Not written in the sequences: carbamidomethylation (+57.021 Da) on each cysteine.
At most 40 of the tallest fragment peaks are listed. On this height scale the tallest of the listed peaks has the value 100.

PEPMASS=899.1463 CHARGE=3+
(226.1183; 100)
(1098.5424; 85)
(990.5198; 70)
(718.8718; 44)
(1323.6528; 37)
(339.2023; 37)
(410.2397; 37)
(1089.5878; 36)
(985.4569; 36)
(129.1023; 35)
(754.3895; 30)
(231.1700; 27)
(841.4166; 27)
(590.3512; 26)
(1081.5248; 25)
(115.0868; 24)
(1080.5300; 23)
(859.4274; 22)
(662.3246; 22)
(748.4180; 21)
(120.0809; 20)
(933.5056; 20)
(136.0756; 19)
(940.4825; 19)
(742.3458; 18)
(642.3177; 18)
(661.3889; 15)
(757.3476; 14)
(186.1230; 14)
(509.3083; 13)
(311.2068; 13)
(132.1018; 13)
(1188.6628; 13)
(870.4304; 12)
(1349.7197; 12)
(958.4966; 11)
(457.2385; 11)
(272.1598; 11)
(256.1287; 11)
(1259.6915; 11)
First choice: SAIGQNADLDLPQIAVVGGQSAGKSSVL
How sure: 0.99
Error: -0.6 ppm | Matched intensity: 69% | Cleavages seen: 18 of 27 | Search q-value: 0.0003 | From protein: Dynamin-1 (DNM1, Q05193) | Location: 21-48 | Organism: Homo sapiens | Residues whose order the peaks leave open: S1-I3, G4-Q5, N6-A7, P12-Q13, G19-Q20, G23-S26
Annotated peaks: y1 at 132.1018, int GK at 186.1230, int PQ at 226.1183, y2 at 231.1700, b3 at 272.1598, int LPQ at 339.2023, int PQIA at 410.2397, b5 at 457.2385, int PQIAV at 509.3083, y6 at 590.3512, b7 at 642.3177, y7 at 661.3889, y8 at 748.4180, b8 at 757.3476, b9 at 870.4304, y10 at 933.5056, b10 at 985.4569, y11 at 990.5198, b11-H2O at 1080.5300, b11-H2O+i at 1081.5248, y12 at 1089.5878, b11 at 1098.5424, y13 at 1188.6628, y14 at 1259.6915, b13 at 1323.6528

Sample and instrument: Sample source (organism): Homo sapiens. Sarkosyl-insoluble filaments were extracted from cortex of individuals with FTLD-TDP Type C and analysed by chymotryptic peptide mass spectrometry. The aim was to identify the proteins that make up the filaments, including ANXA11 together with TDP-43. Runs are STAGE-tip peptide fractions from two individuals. Experimental condition: material: prefrontal cortex, sarkosyl-insoluble filament extract; clinical group: FTLD-TDP type C; extract: sarkosyl-insoluble, chymotrypsin digest; fraction: 1. The protease used was chymotrypsin. The peptide ions were fragmented by HCD; the mass spectrometer was Q Exactive Plus.